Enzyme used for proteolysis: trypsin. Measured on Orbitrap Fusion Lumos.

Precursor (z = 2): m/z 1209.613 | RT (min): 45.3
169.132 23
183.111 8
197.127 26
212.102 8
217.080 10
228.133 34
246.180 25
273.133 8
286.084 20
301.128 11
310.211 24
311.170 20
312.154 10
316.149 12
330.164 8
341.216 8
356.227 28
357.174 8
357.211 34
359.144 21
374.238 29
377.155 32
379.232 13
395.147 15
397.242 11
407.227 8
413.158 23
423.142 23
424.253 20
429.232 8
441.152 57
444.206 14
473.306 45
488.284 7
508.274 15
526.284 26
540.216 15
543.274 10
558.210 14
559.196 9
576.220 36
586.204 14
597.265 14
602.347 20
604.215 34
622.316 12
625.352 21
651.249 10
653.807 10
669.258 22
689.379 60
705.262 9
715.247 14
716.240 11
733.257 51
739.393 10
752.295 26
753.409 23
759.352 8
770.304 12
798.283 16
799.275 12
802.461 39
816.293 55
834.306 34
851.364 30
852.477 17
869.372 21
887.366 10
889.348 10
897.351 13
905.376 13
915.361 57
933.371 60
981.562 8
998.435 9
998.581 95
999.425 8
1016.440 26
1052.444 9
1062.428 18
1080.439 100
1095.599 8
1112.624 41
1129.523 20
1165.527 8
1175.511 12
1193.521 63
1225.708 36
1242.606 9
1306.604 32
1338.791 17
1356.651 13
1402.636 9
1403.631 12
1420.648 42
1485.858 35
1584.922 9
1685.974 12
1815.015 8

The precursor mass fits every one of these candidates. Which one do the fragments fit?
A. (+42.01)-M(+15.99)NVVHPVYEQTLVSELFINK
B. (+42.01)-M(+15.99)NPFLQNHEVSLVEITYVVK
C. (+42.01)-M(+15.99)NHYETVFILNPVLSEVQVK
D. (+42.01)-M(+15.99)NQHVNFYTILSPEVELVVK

C, peptide (+42.01)-M(+15.99)NHYETVFILNPVLSEVQVK.

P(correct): 99%
Peak identities: 246.180 y2 +VK | 374.238 y3 +Q | 473.306 y4 +V | 602.347 y5 +E | 689.379 y6 +S | 802.461 y7 +L | 998.581 y9 +PV | 1112.624 y10 +N | 1225.708 y11 +L | 1338.791 y12 +I | 1485.858 y13 +F | 1584.922 y14 +V | 1685.974 y15 +T | 1815.015 y16 +E | 441.152 b3 +(+42.01)-M(+15.99)NH | 604.215 b4 +Y | 733.257 b5 +E | 834.306 b6 +T | 933.371 b7 +V | 1080.439 b8 +F | 1193.521 b9 +I | 1306.604 b10 +L | 653.807 b10++ | 1420.648 b11 +N | 759.352 b12++ +P | 356.227 y3-H2O | 357.211 y3-NH3 | 981.562 y9-NH3 | 1095.599 y10-NH3 | 286.084 b2-H2O | 377.155 b3-CH4SO | 423.142 b3-H2O | 540.216 b4-CH4SO | 586.204 b4-H2O | 669.258 b5-CH4SO | 715.247 b5-H2O | 770.304 b6-CH4SO | 816.293 b6-H2O | 869.372 b7-CH4SO | 915.361 b7-H2O | 1016.440 b8-CH4SO | 1062.428 b8-H2O | 1129.523 b9-CH4SO | 1175.511 b9-H2O | 1242.606 b10-CH4SO | 1356.651 b11-CH4SO | 1402.636 b11-H2O | 1403.631 b11-NH3 | 413.158 a3 | 576.220 a4 | 705.262 a5 | 905.376 a7 | 1052.444 a8 | 1165.527 a9 | 169.132 PV-CO internal | 197.127 PV internal | 212.102 NP internal | 217.080 SE internal | 228.133 LN internal | 273.133 HY-CO internal | 301.128 HY internal | 310.211 PVL internal | 311.170 NPV internal | 312.154 ETV-H2O internal | 316.149 SEV internal | 330.164 ETV internal | 341.216 ILN internal | 357.174 EVQ internal | 397.242 PVLS internal | 424.253 LNPV internal | 429.232 VLSE internal | 444.206 SEVQ internal | 488.284 FILN internal | 526.284 PVLSE internal | 625.352 PVLSEV internal